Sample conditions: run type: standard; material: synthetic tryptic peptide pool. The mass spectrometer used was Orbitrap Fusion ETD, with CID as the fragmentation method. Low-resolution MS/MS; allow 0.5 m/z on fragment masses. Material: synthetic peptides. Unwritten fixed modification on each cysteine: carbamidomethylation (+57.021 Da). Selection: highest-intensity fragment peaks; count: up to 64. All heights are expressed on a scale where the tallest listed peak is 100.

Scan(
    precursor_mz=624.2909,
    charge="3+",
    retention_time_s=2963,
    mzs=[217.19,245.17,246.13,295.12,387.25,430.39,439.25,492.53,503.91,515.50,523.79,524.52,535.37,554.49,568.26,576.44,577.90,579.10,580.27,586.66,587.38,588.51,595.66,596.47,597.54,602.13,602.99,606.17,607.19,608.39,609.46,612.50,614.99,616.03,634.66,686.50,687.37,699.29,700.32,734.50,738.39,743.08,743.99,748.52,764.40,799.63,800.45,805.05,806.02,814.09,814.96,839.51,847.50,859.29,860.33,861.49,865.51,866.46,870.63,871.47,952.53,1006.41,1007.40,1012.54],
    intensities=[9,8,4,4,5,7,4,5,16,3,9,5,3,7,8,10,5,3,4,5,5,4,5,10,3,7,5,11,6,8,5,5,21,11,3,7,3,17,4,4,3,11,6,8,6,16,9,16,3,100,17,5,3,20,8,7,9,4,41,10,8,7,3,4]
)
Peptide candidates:
- MLMKFLTFCMEYEK (confident)
Bonds covered: 9 of 13
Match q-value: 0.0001
Order not fixed by the main ion series: K4-L6, Y12-K14
Fragment assignments:
217.19	a2
245.17	b2
439.25	y3
503.91	y7^2+
568.26	y4
699.29	y5
700.32	y5 13C
748.52	y11^2+
764.40	b6
805.05	y12-18^2+
814.09	y12^2+
859.29	y6
860.33	y6 13C
865.51	b7
866.46	b7 13C
870.63	y13^2+
1006.41	y7
1007.40	y7 13C
1012.54	b8